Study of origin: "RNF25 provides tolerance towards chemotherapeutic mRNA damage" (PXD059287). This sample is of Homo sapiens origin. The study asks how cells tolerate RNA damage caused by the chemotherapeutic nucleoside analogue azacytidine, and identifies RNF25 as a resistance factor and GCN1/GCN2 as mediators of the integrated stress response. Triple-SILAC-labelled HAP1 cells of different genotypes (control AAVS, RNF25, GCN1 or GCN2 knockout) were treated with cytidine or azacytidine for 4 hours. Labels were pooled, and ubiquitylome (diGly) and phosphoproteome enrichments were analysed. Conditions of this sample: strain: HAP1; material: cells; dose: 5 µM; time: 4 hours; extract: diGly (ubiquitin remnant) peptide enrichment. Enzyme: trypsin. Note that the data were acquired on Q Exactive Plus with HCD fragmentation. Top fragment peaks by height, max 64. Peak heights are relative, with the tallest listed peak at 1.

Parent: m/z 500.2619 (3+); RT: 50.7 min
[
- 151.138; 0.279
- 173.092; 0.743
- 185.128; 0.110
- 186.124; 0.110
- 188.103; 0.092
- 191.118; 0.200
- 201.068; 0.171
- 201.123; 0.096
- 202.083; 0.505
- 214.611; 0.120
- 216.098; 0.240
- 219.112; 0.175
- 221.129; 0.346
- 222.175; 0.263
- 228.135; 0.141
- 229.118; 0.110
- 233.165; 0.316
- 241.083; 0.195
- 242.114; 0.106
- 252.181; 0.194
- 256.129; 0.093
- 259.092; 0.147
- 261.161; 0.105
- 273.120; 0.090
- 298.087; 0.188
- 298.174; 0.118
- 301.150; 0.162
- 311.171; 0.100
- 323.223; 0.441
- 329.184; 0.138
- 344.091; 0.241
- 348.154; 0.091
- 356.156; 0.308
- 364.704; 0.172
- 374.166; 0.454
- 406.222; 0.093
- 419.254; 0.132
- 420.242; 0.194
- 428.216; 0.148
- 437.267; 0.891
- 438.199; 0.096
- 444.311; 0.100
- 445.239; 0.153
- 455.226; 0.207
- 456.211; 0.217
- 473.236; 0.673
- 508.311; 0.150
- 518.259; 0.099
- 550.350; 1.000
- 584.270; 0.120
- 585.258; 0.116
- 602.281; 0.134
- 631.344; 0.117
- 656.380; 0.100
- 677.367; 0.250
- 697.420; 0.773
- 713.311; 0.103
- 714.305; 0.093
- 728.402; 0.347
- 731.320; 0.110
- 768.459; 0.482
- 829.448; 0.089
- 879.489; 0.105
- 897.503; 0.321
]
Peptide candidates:
#1 TASNVEEAFINTAK(+4.03) [near certain]
Calculated mass: 1497.7613 Da; Precursor error: +1.7 ppm; Intensity explained: 76%; Protein: Ras-related protein Rab-2A (RAB2A, P61019); Species: Homo sapiens; Observed mass: 1497.764 Da; Residues the ladder does not order: T1-A2, S3-N4
Marked peaks:
550.35,y5
437.27,y4
697.42,y6
173.09,b2
473.24,b5
202.08,internal-SN
768.46,y7
374.17,b4
323.22,y3
897.50,y8
233.17,internal-FI-CO
356.16,b4-H2O
151.14,y1
222.18,y2
216.10,internal-NT
456.21,b5-NH3
455.23,b5-H2O
191.12,internal-AF-CO
241.08,internal-EE-H2O
420.24,y4-NH3
219.11,internal-AF
301.15,internal-SNV
445.24,a5
259.09,internal-EE
228.14,internal-IN
329.18,internal-INT
602.28,b6
419.25,y4-H2O
584.27,b6-H2O
585.26,b6-NH3
731.32,b7
229.12,internal-VE
242.11,b3-H2O
261.16,internal-FI
879.49,y8-H2O
713.31,b7-H2O
311.17,internal-INT-H2O
201.12,internal-VE-CO
188.10,internal-NT-CO
348.15,internal-EAF
273.12,internal-ASN